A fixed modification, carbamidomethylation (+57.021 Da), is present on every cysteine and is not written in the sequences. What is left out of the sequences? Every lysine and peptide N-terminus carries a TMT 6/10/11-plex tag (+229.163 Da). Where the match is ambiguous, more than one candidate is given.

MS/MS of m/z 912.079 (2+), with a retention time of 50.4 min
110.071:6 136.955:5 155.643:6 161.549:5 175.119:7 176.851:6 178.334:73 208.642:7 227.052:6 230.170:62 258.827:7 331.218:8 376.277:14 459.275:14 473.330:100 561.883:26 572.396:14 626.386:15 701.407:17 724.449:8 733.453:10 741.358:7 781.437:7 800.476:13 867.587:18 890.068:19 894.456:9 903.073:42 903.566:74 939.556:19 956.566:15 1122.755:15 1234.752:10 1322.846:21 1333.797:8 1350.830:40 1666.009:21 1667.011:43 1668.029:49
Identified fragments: 376.277 y1 +K; 473.330 y2 +P; 572.396 y3 +V; 867.587 y6 +PVV; 1122.755 y8 +VR; 561.883 y8(2+); 331.218 b1 +T; 459.275 b2 +Q; 701.407 b4 +LE; 800.476 b5 +V; 956.566 b6 +R; 626.386 b9(2+) +PVV; 1350.830 b10 +V; 724.449 b11(2+) +P; 939.556 b6-NH3; 1234.752 b9-NH3; 1333.797 b10-NH3; 1322.846 a10; 903.073 parent-H2O(2+); 903.566 parent-NH3(2+); 230.170 whole tag
Possible identities:
#1 TQLEVRPVVVPK - 0.99
PTMs: only the fixed ones
Theoretical neutral mass: 1822.1446 Da
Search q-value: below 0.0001
Protein match: Roundabout homolog 1 (ROBO1, Q9Y6N7)
Location: 1499-1510
Protein's organism: Homo sapiens
Order not fixed by the main ion series: L3-E4, P7-V9

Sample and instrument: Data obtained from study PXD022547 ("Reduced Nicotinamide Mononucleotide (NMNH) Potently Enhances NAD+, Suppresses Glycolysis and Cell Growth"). Sample origin: Homo sapiens. Sample details: material: cultured cells. The protease used was trypsin. Fragment spectra were generated by HCD and measured on Orbitrap Fusion Lumos.